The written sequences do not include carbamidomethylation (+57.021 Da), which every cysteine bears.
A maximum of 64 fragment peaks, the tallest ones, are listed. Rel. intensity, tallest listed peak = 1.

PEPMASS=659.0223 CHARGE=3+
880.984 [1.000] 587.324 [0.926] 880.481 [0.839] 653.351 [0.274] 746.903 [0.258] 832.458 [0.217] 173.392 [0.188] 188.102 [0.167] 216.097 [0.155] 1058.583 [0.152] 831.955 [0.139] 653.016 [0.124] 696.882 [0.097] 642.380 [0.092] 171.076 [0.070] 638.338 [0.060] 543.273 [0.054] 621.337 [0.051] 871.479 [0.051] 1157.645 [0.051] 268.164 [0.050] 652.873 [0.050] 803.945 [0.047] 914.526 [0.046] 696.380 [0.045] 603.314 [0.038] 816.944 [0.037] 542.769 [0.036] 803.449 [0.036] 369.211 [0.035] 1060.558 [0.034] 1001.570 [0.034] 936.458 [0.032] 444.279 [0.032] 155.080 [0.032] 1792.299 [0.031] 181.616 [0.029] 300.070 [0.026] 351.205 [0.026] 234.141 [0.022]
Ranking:
- NTPGITSFVGSGSKPTPLSK | very high, 99%
Explained intensity: 86% | Protein: Transcription termination/antitermination protein NusG (nusG, A0A0D8FWQ0) | Species: Ferrimicrobium acidiphilum | Precursor neutral mass: 1974.045 Da | Residues whose order the peaks leave open: N1-T2, G12-K14, P15-T16, P17-L18, S19-K20
Annotation: 155.080: int PG, 188.102: a2, 216.097: b2, 234.141: y2, 268.164: int PGI, 369.211: int TPGI, 444.279: y4, 587.324: y18^3, 603.314: int PGITSF, 642.380: y6, 652.873: y13^2, 653.016: p-18^3, 653.351: p-17^3, 696.380: y14^2, 746.903: y15^2, 803.449: y16^2, 803.945: y16^2 iso1, 831.955: y17^2, 832.458: y17^2 iso1, 871.479: y18-18^2, 880.481: y18^2, 880.984: y18^2 iso1, 914.526: y9, 1001.570: y10, 1058.583: y11, 1157.645: y12

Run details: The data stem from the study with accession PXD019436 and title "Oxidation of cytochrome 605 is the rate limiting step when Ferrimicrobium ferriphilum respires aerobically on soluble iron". Species of origin: Ferrimicrobium acidiphilum DSM 19497. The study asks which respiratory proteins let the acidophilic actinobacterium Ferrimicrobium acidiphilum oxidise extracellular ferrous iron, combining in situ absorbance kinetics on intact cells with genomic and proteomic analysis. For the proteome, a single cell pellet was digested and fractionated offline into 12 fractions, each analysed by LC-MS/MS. Conditions of this sample: run type: fraction series; strain: DSM 19497; material: cells; fraction: basic reverse phase fraction 12. The proteins were cleaved with trypsin. Instrument: Orbitrap Fusion (fragmentation by HCD).